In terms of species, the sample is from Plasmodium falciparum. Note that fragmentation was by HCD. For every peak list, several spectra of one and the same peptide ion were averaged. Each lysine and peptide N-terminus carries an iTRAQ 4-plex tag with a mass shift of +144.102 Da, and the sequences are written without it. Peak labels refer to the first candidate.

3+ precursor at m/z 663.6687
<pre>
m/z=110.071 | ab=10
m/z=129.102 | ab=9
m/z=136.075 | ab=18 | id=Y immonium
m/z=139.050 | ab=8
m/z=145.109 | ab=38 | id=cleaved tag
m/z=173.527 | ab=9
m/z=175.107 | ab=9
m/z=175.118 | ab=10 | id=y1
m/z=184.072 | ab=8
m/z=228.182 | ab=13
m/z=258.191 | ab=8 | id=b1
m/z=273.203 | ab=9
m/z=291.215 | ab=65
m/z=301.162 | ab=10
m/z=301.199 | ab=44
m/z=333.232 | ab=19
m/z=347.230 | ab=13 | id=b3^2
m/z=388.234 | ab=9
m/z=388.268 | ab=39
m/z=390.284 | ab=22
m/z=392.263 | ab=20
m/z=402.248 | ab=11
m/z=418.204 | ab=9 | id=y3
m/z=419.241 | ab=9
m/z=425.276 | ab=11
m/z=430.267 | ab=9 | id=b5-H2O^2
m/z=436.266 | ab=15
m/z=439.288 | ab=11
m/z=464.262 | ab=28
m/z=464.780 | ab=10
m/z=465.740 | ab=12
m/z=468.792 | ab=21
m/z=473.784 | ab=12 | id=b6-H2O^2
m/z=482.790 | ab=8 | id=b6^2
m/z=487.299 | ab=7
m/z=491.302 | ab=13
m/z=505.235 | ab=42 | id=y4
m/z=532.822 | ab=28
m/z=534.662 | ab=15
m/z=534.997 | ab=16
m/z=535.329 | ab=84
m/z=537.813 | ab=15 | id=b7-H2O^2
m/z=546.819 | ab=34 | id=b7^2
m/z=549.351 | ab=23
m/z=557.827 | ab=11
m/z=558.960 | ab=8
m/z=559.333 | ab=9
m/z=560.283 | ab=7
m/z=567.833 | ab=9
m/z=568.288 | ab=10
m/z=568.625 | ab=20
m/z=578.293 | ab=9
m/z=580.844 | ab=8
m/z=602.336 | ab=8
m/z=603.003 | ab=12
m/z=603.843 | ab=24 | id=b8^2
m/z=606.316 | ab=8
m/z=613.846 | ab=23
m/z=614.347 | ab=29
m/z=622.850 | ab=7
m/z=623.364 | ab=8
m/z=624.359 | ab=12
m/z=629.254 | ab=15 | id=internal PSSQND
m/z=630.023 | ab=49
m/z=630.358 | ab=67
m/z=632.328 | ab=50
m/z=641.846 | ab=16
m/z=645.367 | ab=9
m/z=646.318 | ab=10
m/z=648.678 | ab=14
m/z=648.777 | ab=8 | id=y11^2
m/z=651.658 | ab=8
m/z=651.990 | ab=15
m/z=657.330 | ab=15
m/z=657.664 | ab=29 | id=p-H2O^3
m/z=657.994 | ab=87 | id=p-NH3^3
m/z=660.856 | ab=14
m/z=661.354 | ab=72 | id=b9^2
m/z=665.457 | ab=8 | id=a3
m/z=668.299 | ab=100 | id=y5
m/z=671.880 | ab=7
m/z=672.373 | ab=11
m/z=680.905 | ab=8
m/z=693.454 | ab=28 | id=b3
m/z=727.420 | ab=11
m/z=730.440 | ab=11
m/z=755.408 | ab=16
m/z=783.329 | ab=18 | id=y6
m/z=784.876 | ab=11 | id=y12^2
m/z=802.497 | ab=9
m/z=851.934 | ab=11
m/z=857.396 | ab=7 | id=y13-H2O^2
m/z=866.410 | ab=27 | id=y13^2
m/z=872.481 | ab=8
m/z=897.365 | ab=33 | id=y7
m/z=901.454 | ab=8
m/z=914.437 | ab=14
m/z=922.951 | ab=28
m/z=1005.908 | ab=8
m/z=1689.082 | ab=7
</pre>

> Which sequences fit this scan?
{"IYKPSSQNDYSNER": "99%"}